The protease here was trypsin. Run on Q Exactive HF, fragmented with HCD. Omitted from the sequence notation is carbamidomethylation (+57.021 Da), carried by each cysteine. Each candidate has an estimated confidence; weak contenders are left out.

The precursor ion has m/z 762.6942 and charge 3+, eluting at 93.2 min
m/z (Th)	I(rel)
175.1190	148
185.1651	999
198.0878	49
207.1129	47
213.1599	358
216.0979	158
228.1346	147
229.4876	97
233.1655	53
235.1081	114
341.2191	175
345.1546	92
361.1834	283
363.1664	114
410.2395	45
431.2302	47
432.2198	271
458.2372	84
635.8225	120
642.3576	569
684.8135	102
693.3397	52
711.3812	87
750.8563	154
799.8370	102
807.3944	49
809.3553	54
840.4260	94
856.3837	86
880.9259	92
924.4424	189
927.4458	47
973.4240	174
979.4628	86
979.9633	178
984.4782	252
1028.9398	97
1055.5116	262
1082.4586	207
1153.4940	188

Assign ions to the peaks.
175.1190 y1 +R | 361.1834 y3 +GE | 432.2198 y4 +A | 642.3576 y6 +PL | 809.3553 y7 +S[Phospho] | 1082.4586 y10 +GSE | 1153.4940 y11 +A | 684.8135 y13^2 +SK | 799.8370 y15^2 +DD | 856.3837 y16^2 +I | 973.4240 y18^2 +SF | 213.1599 b2 +IV | 341.2191 b3 +Q | 711.3812 y7-98 | 840.4260 y8-98 | 927.4458 y9-98 | 984.4782 y10-98 | 1055.5116 y11-98 | 635.8225 y13-98^2 | 693.3397 y14-98^2 | 750.8563 y15-98^2 | 807.3944 y16-98^2 | 880.9259 y17-98^2 | 924.4424 y18-98^2 | 1028.9398 y19-17^2 | 410.2395 b4-18 | 185.1651 a2 | 198.0878 internal QS-18 | 207.1129 internal SF-28 | 216.0979 internal QS | 228.1346 internal VQ | 235.1081 internal SF | 345.1546 internal QSF-18 | 363.1664 internal QSF

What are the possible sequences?
IVQSFIDDSKAGSES[Phospho]PLAGER (prob. 99%)